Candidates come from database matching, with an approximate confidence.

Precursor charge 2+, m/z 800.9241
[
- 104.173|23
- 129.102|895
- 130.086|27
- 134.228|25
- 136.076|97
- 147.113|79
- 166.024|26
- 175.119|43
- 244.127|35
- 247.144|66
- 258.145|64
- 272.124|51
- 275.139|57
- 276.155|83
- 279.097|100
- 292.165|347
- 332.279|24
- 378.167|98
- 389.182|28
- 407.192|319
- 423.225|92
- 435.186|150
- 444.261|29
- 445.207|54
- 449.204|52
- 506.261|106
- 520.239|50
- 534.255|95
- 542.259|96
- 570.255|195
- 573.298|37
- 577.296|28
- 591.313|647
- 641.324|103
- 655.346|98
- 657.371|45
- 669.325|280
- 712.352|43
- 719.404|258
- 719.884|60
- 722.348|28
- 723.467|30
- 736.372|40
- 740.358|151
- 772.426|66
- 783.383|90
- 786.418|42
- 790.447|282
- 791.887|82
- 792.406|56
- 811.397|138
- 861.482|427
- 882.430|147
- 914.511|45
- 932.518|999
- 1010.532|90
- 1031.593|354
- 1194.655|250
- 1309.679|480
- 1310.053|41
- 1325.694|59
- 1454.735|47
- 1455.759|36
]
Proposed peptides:
  YKDYVAAAKPAFEK, 99%
Elemental formula: C76H113N17O21
Precursor error: +2.5 ppm
Bonds covered: 11 of 13
Marked peaks:
129.102: y1-H2O
130.086: y1-NH3
136.076: Y immonium
147.113: y1
258.145: y2-H2O
275.139: b2-NH3
276.155: y2
279.097: int(DY)
292.165: b2
378.167: int(DYV)
389.182: b3-H2O
407.192: b3
423.225: y3
444.261: int(KPAF)
445.207: int(PAFE)
449.204: int(DYVA)
506.261: int(KDYV)
542.259: a4
570.255: b4
573.298: y5-H2O
591.313: y5
655.346: y12^2
669.325: b5
719.404: y6
722.348: b6-H2O
740.358: b6
772.426: y7-H2O
790.447: y7
792.406: parent-NH3^2
811.397: b7
861.482: y8
882.430: b8
914.511: y9-H2O
932.518: y9
1010.532: b9
1031.593: y10
1194.655: y11
1309.679: y12
1325.694: b12
1454.735: b13

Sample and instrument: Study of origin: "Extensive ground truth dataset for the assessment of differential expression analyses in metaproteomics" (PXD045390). The peptides result from digestion with trypsin. The peptide ions were fragmented by HCD; the mass spectrometer was Orbitrap Exploris 480.